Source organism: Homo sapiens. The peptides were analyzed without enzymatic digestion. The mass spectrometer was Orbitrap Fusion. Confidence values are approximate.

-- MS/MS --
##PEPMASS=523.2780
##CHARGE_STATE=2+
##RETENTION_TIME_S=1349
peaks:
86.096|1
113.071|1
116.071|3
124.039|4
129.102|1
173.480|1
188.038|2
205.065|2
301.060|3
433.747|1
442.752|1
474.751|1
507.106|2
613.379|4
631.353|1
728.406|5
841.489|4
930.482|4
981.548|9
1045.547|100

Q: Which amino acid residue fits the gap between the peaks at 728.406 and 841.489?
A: For a gap of 113.083, the match is leucine or isoleucine (L/I), with residue mass 113.084.

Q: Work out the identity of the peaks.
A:
ion	m/z
Imm-L/I	86.10
y1	116.07
b2	205.07
y5	613.38
y6	728.41
y7	841.49
b8	930.48
parent	1045.55

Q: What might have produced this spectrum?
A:
1. GM[+15.9949]IDVRKNP (confident)

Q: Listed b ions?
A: b2 and b8.

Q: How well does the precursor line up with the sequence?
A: m/z (calc) = 523.2766; error = +2.7 ppm.

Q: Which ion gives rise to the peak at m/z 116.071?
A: The peak at m/z 116.071 comes from y1, that is, the last residue (P), charge 1+.